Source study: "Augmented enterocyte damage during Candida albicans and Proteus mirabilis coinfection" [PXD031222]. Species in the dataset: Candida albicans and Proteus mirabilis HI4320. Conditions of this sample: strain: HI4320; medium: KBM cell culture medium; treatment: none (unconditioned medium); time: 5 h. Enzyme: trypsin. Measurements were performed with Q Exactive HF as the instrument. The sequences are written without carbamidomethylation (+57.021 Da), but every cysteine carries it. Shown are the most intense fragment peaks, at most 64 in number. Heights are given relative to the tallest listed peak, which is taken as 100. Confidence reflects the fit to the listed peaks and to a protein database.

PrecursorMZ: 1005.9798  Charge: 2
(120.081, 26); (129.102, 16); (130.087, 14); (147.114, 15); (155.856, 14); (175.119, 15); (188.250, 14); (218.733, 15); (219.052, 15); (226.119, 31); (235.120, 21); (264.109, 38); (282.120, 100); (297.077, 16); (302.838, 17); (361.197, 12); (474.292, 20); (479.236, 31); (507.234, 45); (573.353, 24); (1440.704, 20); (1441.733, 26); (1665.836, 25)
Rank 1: SGHPGAPMGM(ox)ADIAEVLWR 50%; or SGHPGAPM(ox)GMADIAEVLWR 40%
Positional isomers that this scan does not fully resolve.
Neutral mass: 2009.945 Da
Peak annotations, assuming the first: y1+ = 175.119; int. PGA = 226.119; int. HP = 235.120; b3-H2O+ = 264.109; b3+ = 282.120; y2+ = 361.197; a6+ = 479.236; b6+ = 507.234; y4+ = 573.353; y16-CH4SO+ = 1665.836